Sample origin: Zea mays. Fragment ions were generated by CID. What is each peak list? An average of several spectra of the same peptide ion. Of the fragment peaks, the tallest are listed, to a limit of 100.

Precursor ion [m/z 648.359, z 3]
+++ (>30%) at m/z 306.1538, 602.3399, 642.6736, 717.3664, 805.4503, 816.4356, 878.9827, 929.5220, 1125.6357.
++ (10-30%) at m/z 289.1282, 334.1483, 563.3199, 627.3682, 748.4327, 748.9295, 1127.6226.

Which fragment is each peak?
602.3399 y5; 717.3664 y6; 816.4356 y7; 929.5220 y8; 1125.6357 y10; 563.3199 y10^2; 627.3682 y11^2; 748.4327 y13^2; 805.4503 y14^2; 878.9827 y15^2; 334.1483 b2; 1127.6226 b9; 306.1538 a2; 642.6736 precursor-NH3^3; 748.9295 y13^2 isotope

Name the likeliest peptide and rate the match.
1. WFNLEKPVLVDVDQLK, probability 0.99

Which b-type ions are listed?
b2 and b9.

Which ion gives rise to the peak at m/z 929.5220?
That's y8 at m/z 929.5220, in other words the last 8 residues (LVDVDQLK), charge 1+.

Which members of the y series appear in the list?
y5, y6, y7, y8, y10, y11, y13, y14 and y15.